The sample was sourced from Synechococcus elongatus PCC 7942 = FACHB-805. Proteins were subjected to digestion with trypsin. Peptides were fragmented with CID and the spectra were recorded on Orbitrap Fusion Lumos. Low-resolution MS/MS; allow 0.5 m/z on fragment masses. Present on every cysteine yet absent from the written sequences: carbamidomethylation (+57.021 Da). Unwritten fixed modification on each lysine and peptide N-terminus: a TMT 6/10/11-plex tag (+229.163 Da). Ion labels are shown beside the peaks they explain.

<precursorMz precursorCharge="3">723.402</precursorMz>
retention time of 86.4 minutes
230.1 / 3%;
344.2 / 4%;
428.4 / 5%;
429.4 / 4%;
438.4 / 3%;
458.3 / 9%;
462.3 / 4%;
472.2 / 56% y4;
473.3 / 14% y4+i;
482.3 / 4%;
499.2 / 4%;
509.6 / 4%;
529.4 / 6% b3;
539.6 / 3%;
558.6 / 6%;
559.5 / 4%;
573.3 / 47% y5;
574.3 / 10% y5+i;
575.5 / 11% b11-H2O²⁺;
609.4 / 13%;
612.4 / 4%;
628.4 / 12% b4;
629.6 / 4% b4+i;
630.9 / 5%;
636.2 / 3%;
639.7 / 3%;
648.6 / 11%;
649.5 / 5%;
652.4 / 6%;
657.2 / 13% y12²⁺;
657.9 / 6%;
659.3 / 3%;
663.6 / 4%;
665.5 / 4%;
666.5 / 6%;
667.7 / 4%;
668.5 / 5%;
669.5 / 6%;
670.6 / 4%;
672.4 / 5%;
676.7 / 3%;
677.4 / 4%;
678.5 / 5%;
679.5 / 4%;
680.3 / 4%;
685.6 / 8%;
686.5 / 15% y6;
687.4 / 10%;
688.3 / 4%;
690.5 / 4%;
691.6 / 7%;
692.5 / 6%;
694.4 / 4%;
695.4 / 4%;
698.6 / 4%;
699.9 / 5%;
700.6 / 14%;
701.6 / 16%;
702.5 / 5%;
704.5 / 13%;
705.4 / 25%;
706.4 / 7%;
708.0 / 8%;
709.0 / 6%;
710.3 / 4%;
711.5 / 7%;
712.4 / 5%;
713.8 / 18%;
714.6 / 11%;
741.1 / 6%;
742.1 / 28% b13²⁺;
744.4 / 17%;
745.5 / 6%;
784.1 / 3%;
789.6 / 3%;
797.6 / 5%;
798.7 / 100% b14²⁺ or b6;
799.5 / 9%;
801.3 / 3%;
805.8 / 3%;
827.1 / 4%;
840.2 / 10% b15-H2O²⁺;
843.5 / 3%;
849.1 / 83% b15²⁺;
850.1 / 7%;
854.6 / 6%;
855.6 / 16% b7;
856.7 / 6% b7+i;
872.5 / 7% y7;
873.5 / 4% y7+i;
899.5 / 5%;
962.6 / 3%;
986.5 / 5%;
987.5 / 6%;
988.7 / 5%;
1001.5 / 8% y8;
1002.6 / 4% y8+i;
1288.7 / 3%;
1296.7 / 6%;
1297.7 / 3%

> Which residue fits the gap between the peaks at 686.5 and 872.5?
The residue mass of tryptophan (W) is 186.1, which matches the gap of 186.0.

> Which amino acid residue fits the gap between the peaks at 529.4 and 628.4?
The match is valine (V): gap 99.0, residue mass 99.1.

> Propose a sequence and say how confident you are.
#1 VSIVGLGPGSAEWLTPEAR | firm